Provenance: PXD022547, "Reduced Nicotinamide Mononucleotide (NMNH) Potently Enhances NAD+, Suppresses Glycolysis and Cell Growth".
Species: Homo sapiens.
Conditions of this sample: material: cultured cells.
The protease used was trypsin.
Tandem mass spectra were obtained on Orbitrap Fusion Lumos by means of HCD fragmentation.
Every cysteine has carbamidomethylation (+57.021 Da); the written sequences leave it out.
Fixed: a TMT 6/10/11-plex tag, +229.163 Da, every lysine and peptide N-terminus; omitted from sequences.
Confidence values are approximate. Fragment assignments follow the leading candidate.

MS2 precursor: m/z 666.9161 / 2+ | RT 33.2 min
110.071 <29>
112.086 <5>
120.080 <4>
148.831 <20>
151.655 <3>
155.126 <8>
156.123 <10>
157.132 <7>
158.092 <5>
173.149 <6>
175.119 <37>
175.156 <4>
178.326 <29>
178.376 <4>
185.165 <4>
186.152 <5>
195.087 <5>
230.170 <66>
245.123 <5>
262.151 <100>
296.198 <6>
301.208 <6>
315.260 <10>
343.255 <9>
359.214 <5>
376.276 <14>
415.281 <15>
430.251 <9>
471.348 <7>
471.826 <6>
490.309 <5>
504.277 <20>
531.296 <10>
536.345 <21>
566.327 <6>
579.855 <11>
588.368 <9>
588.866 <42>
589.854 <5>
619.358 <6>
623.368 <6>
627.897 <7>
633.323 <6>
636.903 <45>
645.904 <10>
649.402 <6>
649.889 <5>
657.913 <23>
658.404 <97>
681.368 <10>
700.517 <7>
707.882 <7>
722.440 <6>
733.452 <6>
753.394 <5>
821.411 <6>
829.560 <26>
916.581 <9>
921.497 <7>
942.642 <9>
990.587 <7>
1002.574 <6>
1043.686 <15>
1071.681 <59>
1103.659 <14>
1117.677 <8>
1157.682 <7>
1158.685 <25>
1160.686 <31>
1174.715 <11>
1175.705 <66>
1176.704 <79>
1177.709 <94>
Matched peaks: Imm-R-NH3 112.086, y(1)-NH3 158.092, y(1) 175.119, cleaved tag 230.170, y(2)-NH3 245.123, y(2) 262.151, a(1) 315.260, b(1) 343.255, b(4)²⁺ 471.826, y(4) 504.277, b(5)²⁺ 536.345, b(6)²⁺ 579.855, y(5) 633.323, prec-H2O²⁺ 657.913, prec-NH3²⁺ 658.404, b(2) 700.517, b(3) 829.560, b(4) 942.642, y(6) 990.587, a(5) 1043.686, b(5) 1071.681
First choice: LKELESR
Estimated confidence: 90%
Modifications: only the fixed ones | Formula: C53[13C]8H107N13[15N]2O17 | Mass error: -0.1 ppm | Cleavages seen: 6 of 6 | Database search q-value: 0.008 | Protein: rRNA N(6)-adenosine-methyltransferase METTL5 (METTL5, Q9NRN9) | Location: 6-12 | Organism: Homo sapiens | Order not shown by the fragments: none